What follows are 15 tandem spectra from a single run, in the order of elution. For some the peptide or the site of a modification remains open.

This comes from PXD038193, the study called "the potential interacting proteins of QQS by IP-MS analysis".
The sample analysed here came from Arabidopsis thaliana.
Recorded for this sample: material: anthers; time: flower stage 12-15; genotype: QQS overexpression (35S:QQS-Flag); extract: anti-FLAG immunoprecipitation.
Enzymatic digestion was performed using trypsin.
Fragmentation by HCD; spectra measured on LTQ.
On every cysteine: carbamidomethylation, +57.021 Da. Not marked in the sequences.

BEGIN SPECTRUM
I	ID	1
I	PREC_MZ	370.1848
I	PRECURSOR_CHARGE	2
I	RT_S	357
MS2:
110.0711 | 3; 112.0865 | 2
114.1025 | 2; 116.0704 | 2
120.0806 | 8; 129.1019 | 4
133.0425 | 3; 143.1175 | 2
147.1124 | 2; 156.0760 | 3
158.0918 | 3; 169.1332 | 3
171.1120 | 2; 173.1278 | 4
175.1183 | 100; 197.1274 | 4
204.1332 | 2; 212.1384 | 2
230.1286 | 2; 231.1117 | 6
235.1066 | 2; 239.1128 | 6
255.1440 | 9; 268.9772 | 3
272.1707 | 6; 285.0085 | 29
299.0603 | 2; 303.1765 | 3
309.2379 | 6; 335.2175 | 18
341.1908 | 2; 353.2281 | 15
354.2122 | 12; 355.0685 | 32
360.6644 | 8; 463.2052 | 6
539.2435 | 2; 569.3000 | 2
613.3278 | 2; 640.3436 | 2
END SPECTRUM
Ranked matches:
* TVYGDGK, tentative
Annotated peaks:
129.1019  y1-H2O
147.1124  y1
173.1278  a2
204.1332  y2
539.2435  y5

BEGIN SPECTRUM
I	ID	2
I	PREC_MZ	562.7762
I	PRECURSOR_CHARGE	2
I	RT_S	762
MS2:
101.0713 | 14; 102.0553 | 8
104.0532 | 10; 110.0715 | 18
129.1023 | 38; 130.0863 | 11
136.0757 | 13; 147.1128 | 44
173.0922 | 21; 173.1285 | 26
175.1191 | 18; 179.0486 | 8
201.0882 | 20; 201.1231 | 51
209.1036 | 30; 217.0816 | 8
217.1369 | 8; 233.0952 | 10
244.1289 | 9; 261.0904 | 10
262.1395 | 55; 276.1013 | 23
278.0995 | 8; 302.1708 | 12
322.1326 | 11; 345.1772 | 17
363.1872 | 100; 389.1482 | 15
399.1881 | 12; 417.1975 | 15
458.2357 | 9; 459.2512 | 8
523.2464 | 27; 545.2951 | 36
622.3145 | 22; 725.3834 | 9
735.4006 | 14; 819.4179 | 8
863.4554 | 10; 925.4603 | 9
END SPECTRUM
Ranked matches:
* MEQLVSSSSR via the M+1 peak, confident
Annotated peaks:
101.0713  imm(Q)
102.0553  imm(E)
104.0532  imm(M)
175.1191  y1
233.0952  a2
261.0904  b2
389.1482  b3
523.2464  y5
622.3145  y6
735.4006  y7
863.4554  y8

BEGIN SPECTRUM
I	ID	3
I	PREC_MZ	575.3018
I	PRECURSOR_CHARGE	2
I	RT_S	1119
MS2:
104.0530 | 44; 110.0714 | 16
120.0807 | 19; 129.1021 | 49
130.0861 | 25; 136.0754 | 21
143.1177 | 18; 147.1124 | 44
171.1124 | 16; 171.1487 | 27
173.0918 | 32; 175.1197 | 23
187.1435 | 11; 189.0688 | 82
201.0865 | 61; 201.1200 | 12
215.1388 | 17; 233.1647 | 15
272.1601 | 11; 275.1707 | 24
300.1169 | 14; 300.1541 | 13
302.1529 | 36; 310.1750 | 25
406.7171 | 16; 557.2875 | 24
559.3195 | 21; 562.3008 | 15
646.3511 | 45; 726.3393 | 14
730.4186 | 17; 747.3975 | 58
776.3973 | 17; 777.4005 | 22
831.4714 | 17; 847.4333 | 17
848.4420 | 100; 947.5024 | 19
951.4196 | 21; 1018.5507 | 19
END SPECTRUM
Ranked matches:
* MGLTTSGNIGAK, confident
Termini: one end was not made by the enzyme
Annotated peaks:
104.0530  imm(M)
129.1021  y1-H2O
130.0861  y1-NH3
143.1177  internal GL-CO
147.1124  y1
171.1124  internal GL
187.1435  internal LT-CO
189.0688  b2
201.1200  y2-NH3
215.1388  internal LT
272.1601  internal GLT
275.1707  y3
302.1529  b3
559.3195  y6
646.3511  y7
747.3975  y8
848.4420  y9
1018.5507  y11

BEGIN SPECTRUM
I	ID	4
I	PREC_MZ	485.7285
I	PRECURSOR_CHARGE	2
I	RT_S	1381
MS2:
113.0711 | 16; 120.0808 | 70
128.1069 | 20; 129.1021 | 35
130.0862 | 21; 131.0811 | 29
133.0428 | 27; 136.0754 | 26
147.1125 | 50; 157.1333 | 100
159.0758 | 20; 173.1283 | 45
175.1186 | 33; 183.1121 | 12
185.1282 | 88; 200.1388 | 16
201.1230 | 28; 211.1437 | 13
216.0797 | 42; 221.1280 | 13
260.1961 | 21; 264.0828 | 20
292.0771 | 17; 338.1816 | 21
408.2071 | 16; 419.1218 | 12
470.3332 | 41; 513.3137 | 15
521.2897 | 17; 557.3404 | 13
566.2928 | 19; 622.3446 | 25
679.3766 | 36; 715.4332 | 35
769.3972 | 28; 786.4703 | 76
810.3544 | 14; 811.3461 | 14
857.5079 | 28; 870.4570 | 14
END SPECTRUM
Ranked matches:
* CMLVEYR, tentative
Annotated peaks:
133.0428  a1
136.0754  imm(Y)
175.1186  y1
264.0828  a2
292.0771  b2
338.1816  y2
566.2928  y4
679.3766  y5

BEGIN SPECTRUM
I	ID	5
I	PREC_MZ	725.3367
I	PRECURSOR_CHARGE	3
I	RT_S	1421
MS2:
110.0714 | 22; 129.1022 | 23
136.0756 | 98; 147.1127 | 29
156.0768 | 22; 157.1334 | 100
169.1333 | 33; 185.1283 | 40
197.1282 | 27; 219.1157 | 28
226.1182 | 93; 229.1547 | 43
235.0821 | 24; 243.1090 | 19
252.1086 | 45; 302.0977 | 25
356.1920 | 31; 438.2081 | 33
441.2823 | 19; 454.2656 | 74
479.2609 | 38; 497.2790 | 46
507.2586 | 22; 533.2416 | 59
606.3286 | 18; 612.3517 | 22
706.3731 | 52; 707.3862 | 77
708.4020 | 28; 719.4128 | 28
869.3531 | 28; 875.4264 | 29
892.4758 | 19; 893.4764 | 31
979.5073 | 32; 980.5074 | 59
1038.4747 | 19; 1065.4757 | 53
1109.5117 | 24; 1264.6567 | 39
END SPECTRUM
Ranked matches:
* NHPGQIGNGYAPVLDCHTSH, fairly confident
Termini: one end was not made by the enzyme
Annotated peaks:
110.0714  imm(H)
136.0756  imm(Y)
156.0768  y1
235.0821  b2-NH3
243.1090  y2
252.1086  b2
356.1920  internal GQIG
438.2081  b9(2+)
533.2416  y9(2+)
869.3531  y7
1038.4747  b10
1065.4757  y9
1109.5117  b11

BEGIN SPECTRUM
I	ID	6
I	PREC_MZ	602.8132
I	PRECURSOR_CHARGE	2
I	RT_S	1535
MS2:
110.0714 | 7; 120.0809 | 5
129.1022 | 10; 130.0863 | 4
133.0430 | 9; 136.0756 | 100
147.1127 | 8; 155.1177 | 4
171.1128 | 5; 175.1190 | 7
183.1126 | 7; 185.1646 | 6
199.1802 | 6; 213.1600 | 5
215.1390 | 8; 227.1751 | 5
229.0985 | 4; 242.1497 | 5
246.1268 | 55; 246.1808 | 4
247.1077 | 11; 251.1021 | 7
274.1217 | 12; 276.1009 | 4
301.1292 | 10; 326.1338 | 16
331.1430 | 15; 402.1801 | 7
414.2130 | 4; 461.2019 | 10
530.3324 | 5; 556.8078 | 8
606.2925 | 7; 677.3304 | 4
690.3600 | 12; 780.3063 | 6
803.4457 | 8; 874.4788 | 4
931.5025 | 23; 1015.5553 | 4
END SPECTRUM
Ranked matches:
* CLGAICGAGVVK, confident
Termini: one end was not made by the enzyme
Annotated peaks:
129.1022  y1-H2O
130.0863  y1-NH3
133.0430  a1
147.1127  y1
242.1497  internal LGA
246.1268  a2
246.1808  y2
274.1217  b2
331.1430  b3
402.1801  b4
530.3324  y6
690.3600  y7
803.4457  y8
874.4788  y9
931.5025  y10

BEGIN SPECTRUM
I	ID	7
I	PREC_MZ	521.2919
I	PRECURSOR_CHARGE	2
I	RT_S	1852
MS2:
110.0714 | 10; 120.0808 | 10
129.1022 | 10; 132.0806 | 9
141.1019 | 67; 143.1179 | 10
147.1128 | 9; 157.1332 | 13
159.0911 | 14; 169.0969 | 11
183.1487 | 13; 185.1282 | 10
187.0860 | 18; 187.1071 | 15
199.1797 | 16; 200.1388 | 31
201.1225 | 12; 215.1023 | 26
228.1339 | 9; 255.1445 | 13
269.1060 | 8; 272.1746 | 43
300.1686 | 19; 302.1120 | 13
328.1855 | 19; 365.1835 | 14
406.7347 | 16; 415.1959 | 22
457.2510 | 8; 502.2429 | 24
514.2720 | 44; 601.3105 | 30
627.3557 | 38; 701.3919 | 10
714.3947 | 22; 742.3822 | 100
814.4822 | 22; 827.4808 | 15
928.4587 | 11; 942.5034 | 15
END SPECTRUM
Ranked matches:
* VDLIVHMSK, confident
Termini: one end was not made by the enzyme
Annotated peaks:
110.0714  imm(H)
129.1022  y1-H2O
147.1128  y1
187.1071  a2
215.1023  b2
328.1855  b3
365.1835  y3
502.2429  y4
601.3105  y5
714.3947  y6
827.4808  y7
942.5034  y8

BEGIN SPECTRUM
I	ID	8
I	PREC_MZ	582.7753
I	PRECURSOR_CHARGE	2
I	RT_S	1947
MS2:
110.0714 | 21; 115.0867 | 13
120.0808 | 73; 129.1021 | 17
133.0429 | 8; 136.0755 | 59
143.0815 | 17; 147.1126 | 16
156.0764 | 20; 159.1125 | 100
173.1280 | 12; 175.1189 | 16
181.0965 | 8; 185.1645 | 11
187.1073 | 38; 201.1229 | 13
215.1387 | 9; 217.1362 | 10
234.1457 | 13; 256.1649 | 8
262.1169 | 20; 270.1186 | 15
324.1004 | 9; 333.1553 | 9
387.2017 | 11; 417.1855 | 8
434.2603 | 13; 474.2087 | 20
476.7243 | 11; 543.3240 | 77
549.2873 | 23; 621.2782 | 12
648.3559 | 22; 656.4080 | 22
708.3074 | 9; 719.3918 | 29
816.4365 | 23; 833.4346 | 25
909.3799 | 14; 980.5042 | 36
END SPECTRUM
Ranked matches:
* AALSNSFGFGGH, confident
Termini: one end was not made by the enzyme
Annotated peaks:
110.0714  imm(H)
115.0867  a2
120.0808  imm(F)
143.0815  b2
156.0764  y1
256.1649  b3
262.1169  internal GFG
270.1186  y3
417.1855  y4
474.2087  y5
621.2782  y6
708.3074  y7
909.3799  y9

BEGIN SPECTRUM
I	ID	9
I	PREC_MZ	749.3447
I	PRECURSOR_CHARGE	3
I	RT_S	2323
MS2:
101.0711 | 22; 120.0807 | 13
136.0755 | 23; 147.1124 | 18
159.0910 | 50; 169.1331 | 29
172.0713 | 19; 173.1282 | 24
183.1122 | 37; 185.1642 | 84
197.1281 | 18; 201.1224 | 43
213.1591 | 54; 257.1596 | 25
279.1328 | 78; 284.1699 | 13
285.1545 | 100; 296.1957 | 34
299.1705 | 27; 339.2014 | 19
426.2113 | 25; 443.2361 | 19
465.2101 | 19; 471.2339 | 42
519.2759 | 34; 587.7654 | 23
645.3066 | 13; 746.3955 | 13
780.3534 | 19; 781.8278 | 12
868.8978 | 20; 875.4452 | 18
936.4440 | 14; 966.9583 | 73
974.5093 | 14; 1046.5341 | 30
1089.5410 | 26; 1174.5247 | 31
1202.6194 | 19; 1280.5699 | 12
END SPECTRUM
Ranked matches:
* IVLDGWGESDPDQYNCIHK, fairly confident
Termini: one end was not made by the enzyme
Annotated peaks:
101.0711  imm(Q)
136.0755  imm(Y)
147.1124  y1
159.0910  imm(W)
185.1642  a2
213.1591  b2
284.1699  y2
587.7654  y9(2+)
781.8278  y13(2+)
1174.5247  y9

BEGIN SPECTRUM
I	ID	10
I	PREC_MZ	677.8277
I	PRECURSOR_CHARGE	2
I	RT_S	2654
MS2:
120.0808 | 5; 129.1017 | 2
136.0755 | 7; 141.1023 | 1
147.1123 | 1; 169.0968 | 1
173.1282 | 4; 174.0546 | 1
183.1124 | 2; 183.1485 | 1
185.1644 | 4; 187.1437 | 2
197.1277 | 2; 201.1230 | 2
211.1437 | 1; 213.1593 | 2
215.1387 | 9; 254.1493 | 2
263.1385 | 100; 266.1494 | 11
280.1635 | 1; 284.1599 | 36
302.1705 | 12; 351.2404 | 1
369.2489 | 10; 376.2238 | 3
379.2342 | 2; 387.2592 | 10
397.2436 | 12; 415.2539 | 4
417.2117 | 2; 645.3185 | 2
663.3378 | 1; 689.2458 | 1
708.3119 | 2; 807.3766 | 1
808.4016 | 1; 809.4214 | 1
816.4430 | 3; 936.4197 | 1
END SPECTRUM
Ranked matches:
* ASLFEVSQWCK, leaning
Annotated peaks:
120.0808  imm(F)
129.1017  y1-H2O
147.1123  y1
254.1493  b3-H2O
708.3119  y5
807.3766  y6
936.4197  y7

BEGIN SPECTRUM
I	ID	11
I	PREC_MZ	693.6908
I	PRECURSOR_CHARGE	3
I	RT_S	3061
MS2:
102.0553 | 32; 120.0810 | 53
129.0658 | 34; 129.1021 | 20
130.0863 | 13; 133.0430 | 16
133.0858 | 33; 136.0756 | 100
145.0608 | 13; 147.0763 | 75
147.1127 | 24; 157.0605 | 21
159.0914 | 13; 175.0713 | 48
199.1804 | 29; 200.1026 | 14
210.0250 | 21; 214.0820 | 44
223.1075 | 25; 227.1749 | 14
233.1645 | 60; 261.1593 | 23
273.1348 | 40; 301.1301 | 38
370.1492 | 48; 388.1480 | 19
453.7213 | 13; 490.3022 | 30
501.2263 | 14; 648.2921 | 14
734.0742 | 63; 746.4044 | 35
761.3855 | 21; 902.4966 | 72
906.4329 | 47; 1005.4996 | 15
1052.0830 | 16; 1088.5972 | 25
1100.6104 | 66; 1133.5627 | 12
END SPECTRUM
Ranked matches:
* FISGGADIIAGAVCGSENLVK via the M+1 peak, fairly confident
Taxon: Arabidopsis thaliana
Annotated peaks:
102.0553  imm(E)
120.0810  imm(F)
129.1021  y1-H2O
130.0863  y1-NH3
133.0430  imm(C(cam))
147.1127  y1
200.1026  internal AGA
233.1645  a2
261.1593  b2
388.1480  internal GSEN
453.7213  y8(2+)
648.2921  b7
746.4044  y7
761.3855  b8
906.4329  y8
1005.4996  y9
1133.5627  y11

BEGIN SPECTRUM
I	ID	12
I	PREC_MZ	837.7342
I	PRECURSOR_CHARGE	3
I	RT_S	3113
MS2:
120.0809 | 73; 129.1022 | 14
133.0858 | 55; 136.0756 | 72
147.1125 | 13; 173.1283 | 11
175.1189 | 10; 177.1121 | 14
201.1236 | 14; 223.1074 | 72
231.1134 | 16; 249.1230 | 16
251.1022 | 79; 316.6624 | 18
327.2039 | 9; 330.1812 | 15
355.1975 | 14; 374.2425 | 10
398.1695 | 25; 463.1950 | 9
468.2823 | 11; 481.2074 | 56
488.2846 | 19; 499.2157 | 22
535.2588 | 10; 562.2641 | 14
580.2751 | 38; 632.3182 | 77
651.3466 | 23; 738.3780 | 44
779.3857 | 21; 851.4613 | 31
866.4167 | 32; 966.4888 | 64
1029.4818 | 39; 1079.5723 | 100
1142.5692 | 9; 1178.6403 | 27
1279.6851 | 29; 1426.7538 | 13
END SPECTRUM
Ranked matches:
* GVYSDGSYSVPSGLIYSFPVTCR, fairly confident
Termini: one end was not made by the enzyme
Annotated peaks:
120.0809  imm(F)
129.1022  a2
136.0756  imm(Y)
175.1189  y1
316.6624  y5(2+)
355.1975  internal PSGL
398.1695  internal YSF
468.2823  internal PSGLI
632.3182  y5
779.3857  y6
866.4167  y7
1029.4818  y8
1142.5692  y9

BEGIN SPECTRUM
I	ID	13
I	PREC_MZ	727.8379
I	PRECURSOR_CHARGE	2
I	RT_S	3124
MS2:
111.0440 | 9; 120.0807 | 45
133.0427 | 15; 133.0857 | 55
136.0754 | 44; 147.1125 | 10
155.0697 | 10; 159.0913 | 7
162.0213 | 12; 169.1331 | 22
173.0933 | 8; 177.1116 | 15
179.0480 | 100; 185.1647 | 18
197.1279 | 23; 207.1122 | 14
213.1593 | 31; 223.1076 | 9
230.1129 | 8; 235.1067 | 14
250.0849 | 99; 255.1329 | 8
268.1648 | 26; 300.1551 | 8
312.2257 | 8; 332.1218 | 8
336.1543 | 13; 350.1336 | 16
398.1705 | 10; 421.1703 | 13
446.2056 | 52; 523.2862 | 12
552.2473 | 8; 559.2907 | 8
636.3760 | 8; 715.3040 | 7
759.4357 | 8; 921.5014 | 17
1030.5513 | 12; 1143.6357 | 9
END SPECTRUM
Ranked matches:
* TAYYSFYLPVAC, confident
Termini: one end was not made by the enzyme
Annotated peaks:
120.0807  imm(F)
133.0427  imm(C(cam))
136.0754  imm(Y)
169.1331  internal PV-CO
173.0933  b2
179.0480  y1
197.1279  internal PV
207.1122  internal AY-CO
235.1067  internal AY
250.0849  y2
268.1648  internal PVA
336.1543  b3
398.1705  internal AYY
446.2056  y4
559.2907  y5
715.3040  b6-H2O

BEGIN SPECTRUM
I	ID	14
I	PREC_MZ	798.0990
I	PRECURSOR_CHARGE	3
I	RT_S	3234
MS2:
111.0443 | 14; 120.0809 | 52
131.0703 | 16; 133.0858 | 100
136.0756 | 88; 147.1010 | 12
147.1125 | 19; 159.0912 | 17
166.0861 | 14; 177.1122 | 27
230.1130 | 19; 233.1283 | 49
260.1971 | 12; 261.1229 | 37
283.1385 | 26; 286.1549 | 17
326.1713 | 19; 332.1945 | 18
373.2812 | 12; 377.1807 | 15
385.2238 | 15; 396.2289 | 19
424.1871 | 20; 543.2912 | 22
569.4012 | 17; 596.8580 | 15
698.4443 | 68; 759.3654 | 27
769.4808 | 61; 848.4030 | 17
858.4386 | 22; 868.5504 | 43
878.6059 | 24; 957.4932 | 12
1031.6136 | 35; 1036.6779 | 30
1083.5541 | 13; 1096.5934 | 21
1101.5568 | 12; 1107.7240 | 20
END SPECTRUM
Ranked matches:
* PGQIFTDVVGSPYYVAPEVLLK, confident
Annotated peaks:
120.0809  imm(F)
136.0756  imm(Y)
147.1125  y1
233.1283  internal PY-CO
260.1971  y2
261.1229  internal PY
283.1385  b3
326.1713  internal PEV
373.2812  y3
424.1871  internal PYY
543.2912  b5
698.4443  y6
759.3654  b7
769.4808  y7
858.4386  b8
868.5504  y8
1031.6136  y9
1083.5541  b11-H2O
1101.5568  b11

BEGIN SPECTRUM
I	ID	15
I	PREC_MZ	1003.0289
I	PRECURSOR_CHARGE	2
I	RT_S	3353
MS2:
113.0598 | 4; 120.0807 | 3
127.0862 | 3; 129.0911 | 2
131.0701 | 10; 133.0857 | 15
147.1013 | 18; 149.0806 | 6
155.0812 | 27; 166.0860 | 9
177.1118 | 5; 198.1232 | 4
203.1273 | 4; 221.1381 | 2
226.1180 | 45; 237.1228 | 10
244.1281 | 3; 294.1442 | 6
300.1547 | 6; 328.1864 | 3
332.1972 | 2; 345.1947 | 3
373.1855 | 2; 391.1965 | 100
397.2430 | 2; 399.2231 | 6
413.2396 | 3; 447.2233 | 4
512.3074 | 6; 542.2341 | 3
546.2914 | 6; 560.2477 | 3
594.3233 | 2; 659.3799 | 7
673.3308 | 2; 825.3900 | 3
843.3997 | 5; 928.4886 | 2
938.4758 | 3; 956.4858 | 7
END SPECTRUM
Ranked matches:
* VLDALFPSVLGGTCAIPGAF, fairly confident
Termini: one end was not made by the enzyme
Annotated peaks:
120.0807  imm(F)
127.0862  internal PG-CO
155.0812  internal PG
166.0860  y1
226.1180  internal PGA
237.1228  y2
294.1442  y3
300.1547  internal LDA
328.1864  b3
332.1972  internal ALF
373.1855  y4-H2O
391.1965  y4
397.2430  internal PSVL
399.2231  b4
413.2396  internal LDAL
447.2233  internal DALF
512.3074  b5
659.3799  b6